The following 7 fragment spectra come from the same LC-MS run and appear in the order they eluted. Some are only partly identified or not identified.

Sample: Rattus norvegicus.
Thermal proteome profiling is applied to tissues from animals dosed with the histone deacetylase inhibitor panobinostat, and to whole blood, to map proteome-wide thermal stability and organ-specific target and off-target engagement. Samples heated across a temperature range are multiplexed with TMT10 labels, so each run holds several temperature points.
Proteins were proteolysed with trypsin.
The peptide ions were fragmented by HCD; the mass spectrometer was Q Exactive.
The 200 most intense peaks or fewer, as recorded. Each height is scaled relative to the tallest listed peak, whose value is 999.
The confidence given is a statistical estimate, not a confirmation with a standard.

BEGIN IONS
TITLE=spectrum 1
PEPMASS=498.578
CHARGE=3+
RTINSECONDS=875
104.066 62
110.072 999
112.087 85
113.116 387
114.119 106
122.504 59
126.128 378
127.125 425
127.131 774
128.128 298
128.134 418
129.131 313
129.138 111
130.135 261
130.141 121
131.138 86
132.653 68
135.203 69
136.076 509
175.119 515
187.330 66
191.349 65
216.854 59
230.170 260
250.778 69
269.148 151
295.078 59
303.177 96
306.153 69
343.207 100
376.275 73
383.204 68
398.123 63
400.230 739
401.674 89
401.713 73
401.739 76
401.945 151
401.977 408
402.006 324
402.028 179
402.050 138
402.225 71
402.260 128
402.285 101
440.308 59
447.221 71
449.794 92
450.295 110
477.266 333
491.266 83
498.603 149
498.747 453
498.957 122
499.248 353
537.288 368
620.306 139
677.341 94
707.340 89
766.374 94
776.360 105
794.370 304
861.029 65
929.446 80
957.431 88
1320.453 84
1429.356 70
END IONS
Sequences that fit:
  [+229.1629]-SSSESSYHGPAR | 98%
Annotated peaks:
110.072: Imm-H
112.087: Imm-R-17
126.128: reporter ion
127.125: reporter ion
127.131: reporter ion
128.128: reporter ion
128.134: reporter ion
129.131: reporter ion
129.138: reporter ion
130.135: reporter ion
130.141: reporter ion
131.138: reporter ion
136.076: Imm-Y
175.119: y1
230.170: cleaved tag
269.148: y5(2+)
343.207: y3
383.204: y4-17
400.230: y4
491.266: b3
537.288: y5
620.306: b4
707.340: b5
766.374: a6
776.360: b6-18
794.370: b6
957.431: b7

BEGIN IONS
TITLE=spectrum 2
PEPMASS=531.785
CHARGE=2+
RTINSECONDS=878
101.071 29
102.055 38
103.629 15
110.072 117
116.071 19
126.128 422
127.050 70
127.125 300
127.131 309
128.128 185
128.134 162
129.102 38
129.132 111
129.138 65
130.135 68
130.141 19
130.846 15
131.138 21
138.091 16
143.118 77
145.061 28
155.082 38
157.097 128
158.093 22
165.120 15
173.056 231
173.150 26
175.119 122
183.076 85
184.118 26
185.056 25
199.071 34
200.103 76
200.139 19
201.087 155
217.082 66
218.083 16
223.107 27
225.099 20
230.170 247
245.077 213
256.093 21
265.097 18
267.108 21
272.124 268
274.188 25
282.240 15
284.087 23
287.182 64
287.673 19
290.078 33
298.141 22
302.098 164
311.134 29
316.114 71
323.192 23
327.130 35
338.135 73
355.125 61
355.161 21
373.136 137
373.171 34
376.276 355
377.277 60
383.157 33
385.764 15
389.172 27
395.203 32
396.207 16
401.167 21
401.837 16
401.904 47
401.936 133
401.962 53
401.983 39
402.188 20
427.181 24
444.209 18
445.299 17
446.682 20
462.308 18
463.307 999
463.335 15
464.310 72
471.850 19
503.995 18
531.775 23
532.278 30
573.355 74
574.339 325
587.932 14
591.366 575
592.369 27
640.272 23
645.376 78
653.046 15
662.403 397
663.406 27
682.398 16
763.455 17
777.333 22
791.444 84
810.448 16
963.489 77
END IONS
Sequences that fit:
  [+42.0106]-GATEAGGTK[+229.1629] | 35%
  another sequence or form | 65%
Annotated peaks:
102.055: Imm-E
126.128: reporter ion
127.125: reporter ion
127.131: reporter ion
128.128: reporter ion
128.134: reporter ion
129.132: reporter ion
129.138: reporter ion
130.135: reporter ion
130.141: reporter ion
131.138: reporter ion
230.170: cleaved tag
272.124: b3
287.182: y4-18(2+)
287.673: y4-17(2+)
323.192: y5-17(2+)
373.171: a4
376.276: y1
377.277: y1 isotope
383.157: b4-18
401.167: b4
573.355: y4-18
574.339: y4-17
591.366: y4
592.369: y4 isotope
645.376: y5-17
662.403: y5
663.406: y5 isotope
791.444: y6

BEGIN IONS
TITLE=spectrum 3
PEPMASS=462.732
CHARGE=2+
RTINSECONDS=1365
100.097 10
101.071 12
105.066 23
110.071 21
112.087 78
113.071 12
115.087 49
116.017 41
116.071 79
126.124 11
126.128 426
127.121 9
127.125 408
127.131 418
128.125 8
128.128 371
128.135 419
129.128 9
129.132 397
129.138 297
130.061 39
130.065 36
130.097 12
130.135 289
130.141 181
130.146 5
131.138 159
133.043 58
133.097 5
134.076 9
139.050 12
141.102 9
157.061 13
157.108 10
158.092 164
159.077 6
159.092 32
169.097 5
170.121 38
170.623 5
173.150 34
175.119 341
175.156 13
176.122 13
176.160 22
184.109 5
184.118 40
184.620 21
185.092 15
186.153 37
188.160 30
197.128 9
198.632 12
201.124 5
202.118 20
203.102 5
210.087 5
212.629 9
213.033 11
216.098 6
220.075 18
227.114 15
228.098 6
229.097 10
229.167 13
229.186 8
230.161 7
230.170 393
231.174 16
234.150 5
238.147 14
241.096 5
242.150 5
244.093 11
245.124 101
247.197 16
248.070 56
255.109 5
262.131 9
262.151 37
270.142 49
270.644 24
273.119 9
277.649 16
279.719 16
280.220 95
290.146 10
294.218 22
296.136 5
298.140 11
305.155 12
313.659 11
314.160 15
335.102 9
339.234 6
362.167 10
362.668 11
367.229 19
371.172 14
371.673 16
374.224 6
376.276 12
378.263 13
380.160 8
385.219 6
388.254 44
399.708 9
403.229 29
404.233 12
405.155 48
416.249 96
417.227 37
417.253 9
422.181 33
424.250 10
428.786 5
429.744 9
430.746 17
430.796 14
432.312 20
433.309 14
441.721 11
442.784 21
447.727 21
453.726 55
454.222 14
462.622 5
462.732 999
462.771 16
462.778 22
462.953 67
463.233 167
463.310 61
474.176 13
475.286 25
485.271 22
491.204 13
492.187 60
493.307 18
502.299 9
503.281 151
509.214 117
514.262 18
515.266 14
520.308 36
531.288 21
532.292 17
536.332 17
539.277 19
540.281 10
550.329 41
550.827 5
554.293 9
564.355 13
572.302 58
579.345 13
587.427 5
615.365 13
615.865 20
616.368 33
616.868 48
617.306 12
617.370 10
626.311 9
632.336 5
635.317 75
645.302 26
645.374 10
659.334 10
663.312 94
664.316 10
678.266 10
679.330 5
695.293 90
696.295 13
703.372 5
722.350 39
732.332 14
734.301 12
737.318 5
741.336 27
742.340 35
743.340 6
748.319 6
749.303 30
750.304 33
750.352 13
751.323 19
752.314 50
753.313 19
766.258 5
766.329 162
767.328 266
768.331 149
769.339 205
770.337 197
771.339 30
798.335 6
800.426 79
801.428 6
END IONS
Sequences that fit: not identified

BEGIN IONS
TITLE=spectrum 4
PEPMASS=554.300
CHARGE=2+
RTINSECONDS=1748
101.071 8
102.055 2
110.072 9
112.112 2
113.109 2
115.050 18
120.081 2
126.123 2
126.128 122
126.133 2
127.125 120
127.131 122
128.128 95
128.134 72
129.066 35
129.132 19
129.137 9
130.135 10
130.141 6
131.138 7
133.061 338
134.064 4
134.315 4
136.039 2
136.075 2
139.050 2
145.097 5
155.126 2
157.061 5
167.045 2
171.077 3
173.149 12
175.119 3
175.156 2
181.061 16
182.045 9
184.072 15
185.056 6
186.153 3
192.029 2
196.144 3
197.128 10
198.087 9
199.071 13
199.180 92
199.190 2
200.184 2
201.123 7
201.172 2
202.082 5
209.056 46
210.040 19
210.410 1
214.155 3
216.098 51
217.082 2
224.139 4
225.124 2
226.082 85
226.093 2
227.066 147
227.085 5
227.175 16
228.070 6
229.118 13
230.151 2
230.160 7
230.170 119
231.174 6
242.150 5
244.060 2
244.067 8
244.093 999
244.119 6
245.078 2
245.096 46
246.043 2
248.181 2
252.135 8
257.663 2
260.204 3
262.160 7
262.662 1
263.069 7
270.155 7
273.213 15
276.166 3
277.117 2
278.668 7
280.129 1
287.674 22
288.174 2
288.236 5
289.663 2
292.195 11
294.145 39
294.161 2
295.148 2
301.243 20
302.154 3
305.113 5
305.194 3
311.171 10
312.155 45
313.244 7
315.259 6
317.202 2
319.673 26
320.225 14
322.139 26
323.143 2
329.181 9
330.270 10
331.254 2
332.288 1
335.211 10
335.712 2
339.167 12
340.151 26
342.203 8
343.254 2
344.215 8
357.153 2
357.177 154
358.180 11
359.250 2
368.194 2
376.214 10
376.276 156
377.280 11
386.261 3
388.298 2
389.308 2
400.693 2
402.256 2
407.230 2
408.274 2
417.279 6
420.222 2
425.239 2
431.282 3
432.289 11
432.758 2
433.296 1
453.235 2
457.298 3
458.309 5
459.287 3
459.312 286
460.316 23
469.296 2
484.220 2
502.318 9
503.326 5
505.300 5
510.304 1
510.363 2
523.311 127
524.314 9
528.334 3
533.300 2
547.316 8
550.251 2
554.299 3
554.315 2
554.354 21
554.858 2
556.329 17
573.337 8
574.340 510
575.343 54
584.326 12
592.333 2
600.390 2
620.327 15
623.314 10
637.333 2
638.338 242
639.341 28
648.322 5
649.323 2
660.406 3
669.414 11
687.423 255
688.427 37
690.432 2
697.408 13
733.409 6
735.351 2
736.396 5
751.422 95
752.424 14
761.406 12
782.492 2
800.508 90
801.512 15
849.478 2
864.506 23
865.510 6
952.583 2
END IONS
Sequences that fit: not identified

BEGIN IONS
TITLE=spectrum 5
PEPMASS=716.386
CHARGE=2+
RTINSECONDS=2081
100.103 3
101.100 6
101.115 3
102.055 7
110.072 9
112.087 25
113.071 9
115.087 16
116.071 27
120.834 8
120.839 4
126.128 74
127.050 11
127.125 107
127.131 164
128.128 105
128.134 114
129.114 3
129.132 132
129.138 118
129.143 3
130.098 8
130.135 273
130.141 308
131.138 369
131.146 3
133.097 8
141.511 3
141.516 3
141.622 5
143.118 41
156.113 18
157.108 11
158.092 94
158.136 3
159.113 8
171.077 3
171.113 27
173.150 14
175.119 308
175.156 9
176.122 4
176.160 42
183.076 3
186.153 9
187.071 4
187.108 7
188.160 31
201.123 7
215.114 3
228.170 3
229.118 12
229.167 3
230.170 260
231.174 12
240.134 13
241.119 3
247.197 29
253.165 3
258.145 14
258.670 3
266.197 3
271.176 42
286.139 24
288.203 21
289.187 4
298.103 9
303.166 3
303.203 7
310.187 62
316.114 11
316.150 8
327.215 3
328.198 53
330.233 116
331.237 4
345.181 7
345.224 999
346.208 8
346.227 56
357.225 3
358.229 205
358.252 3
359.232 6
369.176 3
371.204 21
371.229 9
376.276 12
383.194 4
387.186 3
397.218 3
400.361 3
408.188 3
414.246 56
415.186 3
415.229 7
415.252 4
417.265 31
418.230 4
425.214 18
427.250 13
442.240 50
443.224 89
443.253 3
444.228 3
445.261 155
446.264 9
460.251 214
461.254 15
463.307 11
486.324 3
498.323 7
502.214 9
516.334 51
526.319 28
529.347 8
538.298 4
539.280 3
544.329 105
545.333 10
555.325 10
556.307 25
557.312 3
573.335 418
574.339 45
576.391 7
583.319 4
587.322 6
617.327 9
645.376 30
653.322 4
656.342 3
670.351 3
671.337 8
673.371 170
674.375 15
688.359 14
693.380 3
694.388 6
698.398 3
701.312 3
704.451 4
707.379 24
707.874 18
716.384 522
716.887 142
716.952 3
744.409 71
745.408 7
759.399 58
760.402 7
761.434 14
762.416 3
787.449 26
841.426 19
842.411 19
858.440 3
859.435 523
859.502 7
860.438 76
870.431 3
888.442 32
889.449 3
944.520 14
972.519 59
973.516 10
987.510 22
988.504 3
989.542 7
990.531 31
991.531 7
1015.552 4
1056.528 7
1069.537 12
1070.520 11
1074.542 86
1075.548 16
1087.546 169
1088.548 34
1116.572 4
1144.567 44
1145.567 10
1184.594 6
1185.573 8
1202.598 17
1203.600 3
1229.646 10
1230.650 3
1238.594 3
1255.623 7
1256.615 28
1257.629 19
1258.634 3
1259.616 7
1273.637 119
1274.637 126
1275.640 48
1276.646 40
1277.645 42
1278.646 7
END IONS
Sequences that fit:
  [+229.1629]-QSDLLDENLR | 60%
  another sequence or form | 40%
Annotated peaks:
102.055: Imm-E
112.087: Imm-R-17
126.128: reporter ion
127.125: reporter ion
127.131: reporter ion
128.128: reporter ion
128.134: reporter ion
129.114: Imm-R
129.132: reporter ion
129.138: reporter ion
129.143: reporter ion
130.135: reporter ion
130.141: reporter ion
131.138: reporter ion
131.146: reporter ion
157.108: y1-18
158.092: y1-17
175.119: y1
176.122: y1 isotope
230.170: cleaved tag
231.174: cleaved tag isotope
271.176: y2-17
288.203: y2
316.150: internal SDL
330.233: a1
331.237: a1 isotope
358.229: b1
359.232: b1 isotope
417.265: a2
427.250: b2-18
445.261: b2
446.264: b2 isotope
645.376: a4
656.342: b4-17
673.371: b4
674.375: b4 isotope
707.379: p-18(2+)
716.384: p(2+)
716.887: p(2+) isotope
759.399: y6
760.402: y6 isotope
987.510: y8
1056.528: y9-18
1074.542: y9
1075.548: y9 isotope
1116.572: a8
1144.567: b8
1145.567: b8 isotope

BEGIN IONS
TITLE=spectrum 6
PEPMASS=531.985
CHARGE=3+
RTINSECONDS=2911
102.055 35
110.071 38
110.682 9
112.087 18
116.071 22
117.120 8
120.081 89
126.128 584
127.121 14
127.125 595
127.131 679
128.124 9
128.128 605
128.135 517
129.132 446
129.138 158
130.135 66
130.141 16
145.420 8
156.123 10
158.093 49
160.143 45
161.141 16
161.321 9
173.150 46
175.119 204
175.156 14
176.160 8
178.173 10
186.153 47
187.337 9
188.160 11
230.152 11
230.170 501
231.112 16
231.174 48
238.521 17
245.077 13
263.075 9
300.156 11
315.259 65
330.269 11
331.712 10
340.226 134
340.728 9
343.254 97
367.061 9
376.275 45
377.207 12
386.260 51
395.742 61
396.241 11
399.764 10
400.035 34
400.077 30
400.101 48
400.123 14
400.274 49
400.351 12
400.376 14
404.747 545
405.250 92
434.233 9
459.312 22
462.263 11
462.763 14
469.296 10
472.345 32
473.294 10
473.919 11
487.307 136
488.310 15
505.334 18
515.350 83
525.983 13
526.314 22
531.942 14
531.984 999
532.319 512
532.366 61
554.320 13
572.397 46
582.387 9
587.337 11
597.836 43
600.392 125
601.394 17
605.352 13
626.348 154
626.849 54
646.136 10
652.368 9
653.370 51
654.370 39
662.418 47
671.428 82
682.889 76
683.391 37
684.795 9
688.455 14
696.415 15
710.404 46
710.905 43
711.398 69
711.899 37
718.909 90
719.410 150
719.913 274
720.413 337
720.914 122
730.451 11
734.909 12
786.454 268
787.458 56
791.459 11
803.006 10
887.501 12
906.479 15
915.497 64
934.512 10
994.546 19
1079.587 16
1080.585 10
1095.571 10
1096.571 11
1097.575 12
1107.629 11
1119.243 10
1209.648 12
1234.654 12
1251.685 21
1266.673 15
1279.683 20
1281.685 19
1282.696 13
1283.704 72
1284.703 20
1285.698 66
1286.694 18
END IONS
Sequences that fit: no confident match

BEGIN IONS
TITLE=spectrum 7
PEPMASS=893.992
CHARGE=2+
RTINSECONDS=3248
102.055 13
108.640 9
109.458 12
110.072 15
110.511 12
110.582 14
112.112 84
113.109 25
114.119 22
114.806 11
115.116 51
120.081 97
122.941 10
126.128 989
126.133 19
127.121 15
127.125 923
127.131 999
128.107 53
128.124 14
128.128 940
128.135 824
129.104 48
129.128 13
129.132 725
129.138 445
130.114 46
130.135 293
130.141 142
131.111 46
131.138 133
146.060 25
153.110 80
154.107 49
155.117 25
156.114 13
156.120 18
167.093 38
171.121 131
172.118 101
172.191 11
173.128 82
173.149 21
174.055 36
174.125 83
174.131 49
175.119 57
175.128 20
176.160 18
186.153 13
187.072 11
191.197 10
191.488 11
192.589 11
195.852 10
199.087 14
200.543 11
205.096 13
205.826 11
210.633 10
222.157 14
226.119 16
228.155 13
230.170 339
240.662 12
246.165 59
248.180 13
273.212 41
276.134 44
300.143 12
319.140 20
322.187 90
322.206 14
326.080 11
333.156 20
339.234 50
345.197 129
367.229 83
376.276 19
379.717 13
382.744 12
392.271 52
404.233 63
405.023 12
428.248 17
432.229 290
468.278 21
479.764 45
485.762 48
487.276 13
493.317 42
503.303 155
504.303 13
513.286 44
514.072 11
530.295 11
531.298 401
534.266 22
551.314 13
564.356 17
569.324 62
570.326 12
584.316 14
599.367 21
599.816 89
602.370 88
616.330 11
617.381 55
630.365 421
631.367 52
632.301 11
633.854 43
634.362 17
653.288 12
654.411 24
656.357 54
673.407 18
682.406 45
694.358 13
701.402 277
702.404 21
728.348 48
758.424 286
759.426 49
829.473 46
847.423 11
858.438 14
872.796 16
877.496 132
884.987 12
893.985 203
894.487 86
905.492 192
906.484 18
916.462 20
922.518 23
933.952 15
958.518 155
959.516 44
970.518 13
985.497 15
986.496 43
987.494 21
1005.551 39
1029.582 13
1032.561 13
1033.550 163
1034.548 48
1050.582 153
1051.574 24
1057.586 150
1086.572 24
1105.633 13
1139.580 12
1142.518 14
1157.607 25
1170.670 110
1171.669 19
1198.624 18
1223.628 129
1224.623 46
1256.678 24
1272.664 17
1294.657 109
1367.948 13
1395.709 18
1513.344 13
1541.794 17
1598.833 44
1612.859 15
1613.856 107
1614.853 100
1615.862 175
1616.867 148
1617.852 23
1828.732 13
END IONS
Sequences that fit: no peptide assigned